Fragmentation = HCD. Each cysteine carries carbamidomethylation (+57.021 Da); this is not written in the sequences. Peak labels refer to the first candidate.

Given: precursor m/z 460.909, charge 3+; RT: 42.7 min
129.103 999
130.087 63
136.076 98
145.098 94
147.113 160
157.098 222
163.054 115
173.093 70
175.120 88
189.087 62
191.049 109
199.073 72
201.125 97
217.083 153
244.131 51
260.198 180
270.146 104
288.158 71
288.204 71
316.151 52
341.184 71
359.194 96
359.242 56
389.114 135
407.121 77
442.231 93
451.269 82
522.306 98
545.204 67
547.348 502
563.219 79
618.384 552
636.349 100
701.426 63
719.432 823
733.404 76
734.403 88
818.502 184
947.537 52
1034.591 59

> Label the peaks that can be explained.
y1 (147.113), y2 (260.198), y5 (547.348), y6 (618.384), y7 (719.432), y8 (818.502), y9 (947.537), b5 (563.219), y1-H2O (129.103), y1-NH3 (130.087), y7-H2O (701.426), b5-H2O (545.204), int TA-CO (145.098), int TA (173.093), int SE-CO (189.087), int SE-H2O (199.073), int VT (201.125), int SE (217.083), int SSL-H2O (270.146), int SSL (288.158), int SEV (316.151), int VTAS (359.194)

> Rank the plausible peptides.
VSCSEVTASSLIK
How sure: 99%

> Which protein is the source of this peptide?
Beta-adducin (ADD2, P35612), residues 175 to 187.

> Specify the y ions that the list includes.
y1, y2, y5, y6, y7, y8 and y9.

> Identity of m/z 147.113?
Peak at m/z 147.113, assigned y1: the last residue (K), charge 1+.